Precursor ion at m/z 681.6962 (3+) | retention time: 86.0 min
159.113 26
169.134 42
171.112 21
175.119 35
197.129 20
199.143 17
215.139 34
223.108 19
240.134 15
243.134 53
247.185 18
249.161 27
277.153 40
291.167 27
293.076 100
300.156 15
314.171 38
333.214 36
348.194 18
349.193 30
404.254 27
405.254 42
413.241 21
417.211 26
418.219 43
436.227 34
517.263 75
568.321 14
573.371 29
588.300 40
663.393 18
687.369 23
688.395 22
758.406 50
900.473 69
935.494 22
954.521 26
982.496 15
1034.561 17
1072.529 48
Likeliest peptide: IEAVVVYNSNPVAVAPESGK (prob. 90%)
Elemental formula: C91H147N23O30
Matched intensity: 35%
Organism: Cupriavidus metallidurans
Order taken from the database: I1-E2, V5-N10, P11-V12, P16-E17, S18-K20
Peaks accounted for:
159.113 26 unassigned
169.134 42 unassigned
171.112 21 unassigned
175.119 35 unassigned
197.129 20 unassigned
199.143 17 unassigned
215.139 34 a2
223.108 19 unassigned
240.134 15 unassigned
243.134 53 b2
247.185 18 unassigned
249.161 27 unassigned
277.153 40 unassigned
291.167 27 y3
293.076 100 unassigned
300.156 15 internal-EAV
314.171 38 b3
333.214 36 unassigned
348.194 18 unassigned
349.193 30 unassigned
404.254 27 unassigned
405.254 42 unassigned
413.241 21 b4
417.211 26 unassigned
418.219 43 unassigned
436.227 34 unassigned
517.263 75 y5
568.321 14 unassigned
573.371 29 unassigned
588.300 40 y6
663.393 18 unassigned
687.369 23 y7
688.395 22 unassigned
758.406 50 y8
900.473 69 unassigned
935.494 22 unassigned
954.521 26 y10
982.496 15 unassigned
1034.561 17 unassigned
1072.529 48 b10-NH3

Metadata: Species of origin: Cupriavidus metallidurans CH34. Recorded for this sample: medium: Tris-buffered mineral salt medium with sodium gluconate. The digestion used trypsin. Measured on Orbitrap Exploris 480 (HCD).